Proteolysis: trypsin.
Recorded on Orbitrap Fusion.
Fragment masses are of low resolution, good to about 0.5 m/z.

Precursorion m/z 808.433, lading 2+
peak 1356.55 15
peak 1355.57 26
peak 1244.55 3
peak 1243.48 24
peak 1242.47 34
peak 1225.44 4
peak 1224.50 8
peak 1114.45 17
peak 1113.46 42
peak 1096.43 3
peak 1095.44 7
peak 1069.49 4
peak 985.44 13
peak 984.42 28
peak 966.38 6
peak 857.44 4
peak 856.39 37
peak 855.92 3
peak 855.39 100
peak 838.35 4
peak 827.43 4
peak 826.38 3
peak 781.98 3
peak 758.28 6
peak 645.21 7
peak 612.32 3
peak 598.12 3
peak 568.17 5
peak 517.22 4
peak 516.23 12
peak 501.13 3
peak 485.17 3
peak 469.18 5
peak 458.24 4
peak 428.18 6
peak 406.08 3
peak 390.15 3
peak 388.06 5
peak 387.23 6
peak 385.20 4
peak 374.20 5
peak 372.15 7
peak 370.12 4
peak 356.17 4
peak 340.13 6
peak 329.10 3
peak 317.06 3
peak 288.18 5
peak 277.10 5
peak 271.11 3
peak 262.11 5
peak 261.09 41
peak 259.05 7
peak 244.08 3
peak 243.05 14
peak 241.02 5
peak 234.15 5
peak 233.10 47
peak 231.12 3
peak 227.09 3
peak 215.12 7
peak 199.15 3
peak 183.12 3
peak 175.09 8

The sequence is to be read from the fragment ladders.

The neutral mass is 1614.851 Da for the 2+ precursor at m/z 808.433.

y-ion series, C-terminus onward, starting at 19.018 (water plus a proton):
y1 175.09: +156.07 = R
y2 288.18: +113.09 = L/I
y3 387.23: +99.05 = V
y4 516.23: +129.00 = E
y5 645.21: +128.98 = E
y6 758.28: +113.07 = L/I
y7 855.39: +97.11 = P
y8 984.42: +129.03 = E
y9 1113.46: +129.04 = E
y10 1242.47: +129.01 = E
y11 1355.57: +113.10 = L/I
MH+ - last y ion: 260.29 = a gap, perhaps E + M, or F + L/I, or L/I + M(+15.99), or P + Y

In the b series, reading runs from the N-terminus and begins at a proton (1.007):
b2 261.09: +260.08 = a gap, perhaps E + M, or F + L/I, or L/I + M(+15.99), or P + Y
b3 374.20: +113.11 = L/I

Together the steps give <260.08>LEEEPLEEVLR, with each open stretch written as its mass. Read L as L or I.

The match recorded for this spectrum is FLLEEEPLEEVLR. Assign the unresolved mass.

FL weighs 260.152, for the gap of 260.08.
Its calculated mass is 1614.850 Da, and the precursor gives 1614.851.

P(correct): 0.99
Peak annotations: 175.09 y1, 233.10 a2, 243.05 b2-H2O, 261.09 b2, 271.11 y2-NH3, 288.18 y2, 356.17 b3-H2O, 370.12 y3-NH3, 374.20 b3, 387.23 y3, 428.18 y7(2+), 485.17 b4-H2O, 516.23 y4, 517.22 y4+i, 645.21 y5, 758.28 y6, 838.35 y7-NH3, 855.39 y7, 966.38 y8-H2O, 984.42 y8, 985.44 y8+i, 1095.44 y9-H2O, 1113.46 y9, 1114.45 y9+i, 1224.50 y10-H2O, 1242.47 y10, 1243.48 y10+i, 1355.57 y11, 1356.55 y11+i